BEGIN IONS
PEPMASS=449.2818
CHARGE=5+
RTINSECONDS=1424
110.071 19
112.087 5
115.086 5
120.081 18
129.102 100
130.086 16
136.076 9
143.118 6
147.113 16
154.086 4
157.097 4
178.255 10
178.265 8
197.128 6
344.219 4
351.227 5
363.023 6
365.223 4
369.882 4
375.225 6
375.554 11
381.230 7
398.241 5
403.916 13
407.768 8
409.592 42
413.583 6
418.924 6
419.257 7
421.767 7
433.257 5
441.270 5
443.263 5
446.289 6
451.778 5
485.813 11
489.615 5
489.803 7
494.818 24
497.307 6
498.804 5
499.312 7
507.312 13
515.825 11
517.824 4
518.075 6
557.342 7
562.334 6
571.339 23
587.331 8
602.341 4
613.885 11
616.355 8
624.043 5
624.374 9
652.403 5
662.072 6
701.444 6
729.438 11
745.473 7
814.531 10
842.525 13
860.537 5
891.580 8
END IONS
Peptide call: MKARRNKKQIPSFRKLIK
Chance of being right: 90%
Close rivals: nothing close
Mods: none
Elemental formula: C100H180N34O22S
Monoisotopic mass: 2241.3732 Da
Precursor error: -0.3 ppm
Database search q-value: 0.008
Precursor neutral mass: 2241.373 Da
Order not fixed by the main ion series: M1-K7, S12-K15
What each peak is: {"112.087": "Imm-R-NH3", "120.081": "Imm-F", "129.102": "y1-H2O", "130.086": "y1-NH3", "147.113": "y1", "381.230": "b9+++", "418.924": "b10+++", "419.257": "b10+++ isotope", "443.263": "b7++", "446.289": "y7++", "485.813": "y8-H2O++", "494.818": "y8++", "507.312": "b8++", "562.334": "b9-H2O++", "571.339": "b9++", "616.355": "int PSFRK", "624.043": "b15+++", "624.374": "b15+++ isotope", "729.438": "int PSFRKL", "891.580": "y7"}

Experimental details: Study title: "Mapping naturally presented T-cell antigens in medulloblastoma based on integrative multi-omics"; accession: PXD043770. In terms of species, the sample is from Homo sapiens. Tissue lysed in CHAPS buffer; HLA-I (W6/32) and HLA-II (Tü39/L243) immunoaffinity purification, TFA elution, ultrafiltration; some ZipTip C18 desalted, others direct injection; label-free DDA on Orbitrap Fusion Lumos. Conditions of this sample: material: brain tumor tissue; clinical group: medulloblastoma; extract: HLA class II immunoprecipitation (Tü39 and L243). The peptides went into the measurement without being digested by a protease. The mass spectrometer used was Orbitrap Fusion Lumos, with HCD as the fragmentation method.